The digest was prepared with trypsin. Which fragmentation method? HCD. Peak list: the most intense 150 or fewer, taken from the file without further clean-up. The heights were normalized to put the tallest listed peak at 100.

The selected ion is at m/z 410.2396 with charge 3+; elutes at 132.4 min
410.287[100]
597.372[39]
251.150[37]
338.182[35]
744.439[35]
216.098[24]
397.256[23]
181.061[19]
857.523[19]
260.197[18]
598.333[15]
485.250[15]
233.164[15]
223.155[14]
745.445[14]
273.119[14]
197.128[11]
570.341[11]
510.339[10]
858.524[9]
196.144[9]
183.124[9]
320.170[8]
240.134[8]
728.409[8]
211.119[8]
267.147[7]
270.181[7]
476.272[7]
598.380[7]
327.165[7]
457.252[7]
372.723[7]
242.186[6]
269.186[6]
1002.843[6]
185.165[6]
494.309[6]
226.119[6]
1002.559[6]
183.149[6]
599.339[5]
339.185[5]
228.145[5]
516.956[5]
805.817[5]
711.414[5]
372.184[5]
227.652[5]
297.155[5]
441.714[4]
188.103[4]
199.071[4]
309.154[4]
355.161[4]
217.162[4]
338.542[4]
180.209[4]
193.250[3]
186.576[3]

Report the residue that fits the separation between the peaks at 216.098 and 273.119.
The separation is 57.021, consistent with glycine (G) at residue mass 57.021.

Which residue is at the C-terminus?
The residue is lysine (K).

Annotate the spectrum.
188.103 a2; 199.071 b2-17; 216.098 b2; 242.186 y2-18; 260.197 y2; 270.181 internal-GVL; 273.119 b3; 320.170 internal-SLH-18; 338.182 internal-SLH; 338.542 y9^3; 339.185 internal-SLH isotope; 355.161 b4-17; 372.184 b4; 372.723 y6^2; 397.256 y3; 485.250 internal-FSLH; 510.339 y4; 597.372 y5; 598.380 y5 isotope; 744.439 y6; 745.445 y6 isotope; 857.523 y7; 858.524 y7 isotope

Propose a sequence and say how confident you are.
SQGVLFSLHLK
Certainty: confident, 99%